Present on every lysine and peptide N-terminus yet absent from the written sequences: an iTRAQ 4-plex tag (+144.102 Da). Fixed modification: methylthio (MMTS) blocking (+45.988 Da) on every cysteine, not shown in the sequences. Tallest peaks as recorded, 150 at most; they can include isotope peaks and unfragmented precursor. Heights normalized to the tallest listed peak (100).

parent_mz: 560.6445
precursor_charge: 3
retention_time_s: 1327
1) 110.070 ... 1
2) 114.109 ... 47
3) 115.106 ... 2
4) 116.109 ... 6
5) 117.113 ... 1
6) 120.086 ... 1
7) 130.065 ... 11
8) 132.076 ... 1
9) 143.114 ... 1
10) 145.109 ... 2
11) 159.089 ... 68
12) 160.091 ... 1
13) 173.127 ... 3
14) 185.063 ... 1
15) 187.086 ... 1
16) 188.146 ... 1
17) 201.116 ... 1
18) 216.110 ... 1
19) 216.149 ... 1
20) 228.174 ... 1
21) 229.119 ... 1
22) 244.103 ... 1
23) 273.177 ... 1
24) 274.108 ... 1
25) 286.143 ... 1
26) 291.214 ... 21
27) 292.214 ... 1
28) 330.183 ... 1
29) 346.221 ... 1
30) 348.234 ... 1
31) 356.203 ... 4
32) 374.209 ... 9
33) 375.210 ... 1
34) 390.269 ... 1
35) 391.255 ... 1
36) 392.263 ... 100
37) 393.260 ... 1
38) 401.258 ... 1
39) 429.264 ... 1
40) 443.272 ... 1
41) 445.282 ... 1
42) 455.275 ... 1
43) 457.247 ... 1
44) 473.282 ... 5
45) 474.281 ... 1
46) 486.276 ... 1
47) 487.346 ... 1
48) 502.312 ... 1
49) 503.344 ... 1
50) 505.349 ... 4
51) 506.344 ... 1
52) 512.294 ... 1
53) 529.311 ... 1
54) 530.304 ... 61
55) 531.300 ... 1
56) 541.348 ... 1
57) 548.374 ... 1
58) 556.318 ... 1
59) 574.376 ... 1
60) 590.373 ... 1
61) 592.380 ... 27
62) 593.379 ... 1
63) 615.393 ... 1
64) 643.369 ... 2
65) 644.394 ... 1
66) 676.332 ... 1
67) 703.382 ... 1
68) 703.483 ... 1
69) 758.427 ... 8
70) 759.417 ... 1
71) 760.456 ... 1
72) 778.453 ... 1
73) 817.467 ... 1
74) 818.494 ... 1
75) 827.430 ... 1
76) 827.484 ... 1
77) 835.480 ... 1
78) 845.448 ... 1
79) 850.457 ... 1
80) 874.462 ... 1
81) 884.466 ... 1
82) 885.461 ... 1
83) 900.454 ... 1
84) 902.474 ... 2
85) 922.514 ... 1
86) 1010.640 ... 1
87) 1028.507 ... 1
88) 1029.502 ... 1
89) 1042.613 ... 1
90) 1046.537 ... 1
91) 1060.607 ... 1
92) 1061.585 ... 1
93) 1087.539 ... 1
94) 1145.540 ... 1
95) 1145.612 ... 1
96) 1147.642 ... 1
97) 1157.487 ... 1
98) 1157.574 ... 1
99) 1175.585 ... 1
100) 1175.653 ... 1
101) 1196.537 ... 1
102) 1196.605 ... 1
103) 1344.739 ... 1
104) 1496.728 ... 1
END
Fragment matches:
y2+ 392.263
b5+ 530.304
reporter 114.109
y4+ 592.380
y1+ 291.214
b3+ 374.209
b7+ 758.427
reporter 116.109
b4+ 473.282
b3-H2O+ 356.203
y3+ 505.349
reporter 115.106
cleaved tag 145.109
b9+ 902.474
b8+ 845.448
y4+ 13C 593.379
reporter 117.113
b9-H2O+ 884.466
b1+ 216.149
b4-H2O+ 455.275
a3+ 346.221
y5+ 778.453
y1+ 13C 292.214
b4+ 13C 474.281
b3+ 13C 375.210
y6-H2O+ 817.467
y7+ 922.514
b11-H2O+ 1157.574
b5-H2O+ 512.294
int. LD 229.119
y4-H2O+ 574.376
b8-H2O+ 827.430
a5+ 502.312
y5-H2O+ 760.456
y6+ 835.480
b9-H2O+ 13C 885.461
b11+ 1175.585
Best hit: AGTVGLDSGWSITK, probability 99%
Modifications: only the fixed ones; Chemical formula: C69[13C]6H122N18[15N]2O23; Theoretical neutral mass: 1678.9134 Da; Precursor mass error: -1.0 ppm; Intensity explained: 75%; Source protein: FAS1 domain-containing protein (COLO4_35983, A0A1R3GBI6); Protein's organism: Corchorus olitorius; Precursor neutral mass: 1678.912 Da

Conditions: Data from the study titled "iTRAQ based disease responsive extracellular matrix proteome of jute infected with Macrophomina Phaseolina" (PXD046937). Material from Corchorus olitorius was analysed. Recorded for this sample: run type: fraction series; material: seedling extracellular matrix; extract: CaCl2-extracted cell wall proteins; itraq mix: uninfected control (114), Macrophomina phaseolina infected 24 h (115), 48 h (116), 96 h (117); fraction: SCX fraction 1. Digestion was done with trypsin. Instrument = TripleTOF 6600.